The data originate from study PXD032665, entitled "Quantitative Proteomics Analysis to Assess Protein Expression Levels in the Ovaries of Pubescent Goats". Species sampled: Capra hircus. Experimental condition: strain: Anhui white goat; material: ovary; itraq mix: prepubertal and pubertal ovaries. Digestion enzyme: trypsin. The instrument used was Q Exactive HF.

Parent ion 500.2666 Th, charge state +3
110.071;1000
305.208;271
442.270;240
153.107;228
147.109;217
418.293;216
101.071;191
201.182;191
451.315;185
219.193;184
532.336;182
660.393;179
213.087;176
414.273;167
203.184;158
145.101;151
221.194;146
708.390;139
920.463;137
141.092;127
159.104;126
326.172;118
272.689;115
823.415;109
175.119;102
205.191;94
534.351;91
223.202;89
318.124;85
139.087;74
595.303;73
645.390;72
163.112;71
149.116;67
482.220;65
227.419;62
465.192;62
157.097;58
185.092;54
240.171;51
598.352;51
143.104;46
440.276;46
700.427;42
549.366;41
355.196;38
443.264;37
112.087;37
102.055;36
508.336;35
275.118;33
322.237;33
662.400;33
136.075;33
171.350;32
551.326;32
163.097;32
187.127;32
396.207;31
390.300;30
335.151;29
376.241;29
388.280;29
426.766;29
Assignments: {"175.119": "y1 +R", "335.151": "y2 +C(+57.02)", "482.220": "y3 +F", "595.303": "y4 +I", "708.390": "y5 +L", "823.415": "y6 +D", "920.463": "y7 +P", "442.270": "b1 +(+304.21)-H", "396.207": "b4(2+) +HPD", "318.124": "y2-NH3", "465.192": "y3-NH3", "414.273": "a1", "551.326": "a2", "326.172": "int(PDL)", "110.071": "imm. H", "112.087": "imm. R-NH3"}
Peptide candidates:
#1 (+304.21)-HHPDLIFC(+57.02)R (99%)
Theoretical neutral mass: 1497.7818 Da; Precursor mass error: -2.5 ppm; Cleavages seen: 8 of 8; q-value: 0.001; Protein: PHD finger protein 5A (PHF5A, A0A8C2QWM2); Species: Capra hircus; Stretches of unproven order: none